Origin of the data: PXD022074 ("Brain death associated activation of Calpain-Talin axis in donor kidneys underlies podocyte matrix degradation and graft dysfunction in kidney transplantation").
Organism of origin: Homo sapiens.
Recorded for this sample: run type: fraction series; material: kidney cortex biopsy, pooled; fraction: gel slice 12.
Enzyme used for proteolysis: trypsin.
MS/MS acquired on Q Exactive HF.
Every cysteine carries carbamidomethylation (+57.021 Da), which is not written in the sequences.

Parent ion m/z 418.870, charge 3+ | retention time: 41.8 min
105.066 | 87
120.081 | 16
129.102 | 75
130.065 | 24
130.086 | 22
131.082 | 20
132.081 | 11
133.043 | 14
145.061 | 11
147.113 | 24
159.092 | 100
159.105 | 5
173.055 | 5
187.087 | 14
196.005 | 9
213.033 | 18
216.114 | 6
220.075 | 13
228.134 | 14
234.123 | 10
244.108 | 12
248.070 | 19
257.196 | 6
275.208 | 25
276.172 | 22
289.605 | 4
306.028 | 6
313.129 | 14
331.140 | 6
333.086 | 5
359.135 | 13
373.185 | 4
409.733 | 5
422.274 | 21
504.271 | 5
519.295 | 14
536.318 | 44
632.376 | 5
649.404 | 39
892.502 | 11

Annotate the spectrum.
147.113 -> y1 +K; 275.208 -> y2 +K; 422.274 -> y3 +F; 536.318 -> y4 +N; 649.404 -> y5 +L; 892.502 -> y7 +GW; 504.271 -> y8^2+ +D; 248.070 -> b2 +SC; 129.102 -> y1-H2O; 130.086 -> y1-NH3; 257.196 -> y2-H2O; 519.295 -> y4-NH3; 632.376 -> y5-NH3; 409.733 -> y6-NH3^2+; 220.075 -> a2; 145.061 -> internal DG-CO; 173.055 -> internal DG; 216.114 -> internal GW-CO; 228.134 -> internal LN; 244.108 -> internal GW; 276.172 -> internal FK; 333.086 -> internal CDG; 359.135 -> internal DGW; 120.081 -> imm. F; 133.043 -> imm. C(cam); 159.092 -> imm. W

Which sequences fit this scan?
SCDGWLNFKK [99%]

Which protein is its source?
Acyl-coenzyme A synthetase ACSM2A, mitochondrial (ACSM2A, Q08AH3), residues 187 to 196 (other genes whose proteins hold it: 1).